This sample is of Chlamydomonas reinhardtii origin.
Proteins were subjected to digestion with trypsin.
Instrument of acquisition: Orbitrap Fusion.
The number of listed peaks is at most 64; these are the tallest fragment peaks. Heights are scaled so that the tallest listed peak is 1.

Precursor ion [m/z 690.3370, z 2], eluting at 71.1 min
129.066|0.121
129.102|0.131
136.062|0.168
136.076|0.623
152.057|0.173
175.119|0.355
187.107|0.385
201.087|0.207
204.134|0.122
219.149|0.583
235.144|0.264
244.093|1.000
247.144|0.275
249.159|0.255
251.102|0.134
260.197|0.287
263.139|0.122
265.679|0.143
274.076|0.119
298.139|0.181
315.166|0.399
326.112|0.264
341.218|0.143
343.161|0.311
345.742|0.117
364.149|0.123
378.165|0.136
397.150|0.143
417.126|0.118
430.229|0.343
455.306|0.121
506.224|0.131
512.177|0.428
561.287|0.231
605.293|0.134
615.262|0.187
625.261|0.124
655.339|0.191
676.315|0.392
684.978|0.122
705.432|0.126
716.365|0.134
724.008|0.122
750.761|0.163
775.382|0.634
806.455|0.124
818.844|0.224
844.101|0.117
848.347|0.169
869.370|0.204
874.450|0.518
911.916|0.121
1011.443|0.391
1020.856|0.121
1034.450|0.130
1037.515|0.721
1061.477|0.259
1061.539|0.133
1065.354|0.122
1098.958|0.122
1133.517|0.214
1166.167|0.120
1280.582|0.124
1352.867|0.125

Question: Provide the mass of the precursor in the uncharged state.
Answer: Taking the proton mass 1.00728 off the m/z and then multiplying by 2 gives 1378.659 Da.

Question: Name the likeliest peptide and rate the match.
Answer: {"GADVYVVDDADLK": "99%"}

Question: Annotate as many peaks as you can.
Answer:
y2: 260.197
y5: 561.287
y6: 676.315
y7: 775.382
y8: 874.450
y9: 1037.515
b2: 129.066
b3: 244.093
b4: 343.161
b5: 506.224
b6: 605.293
y1-H2O: 129.102
a4: 315.166
DVY internal: 378.165
DDAD internal: 417.126
imm. Y: 136.076

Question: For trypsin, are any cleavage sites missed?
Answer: No.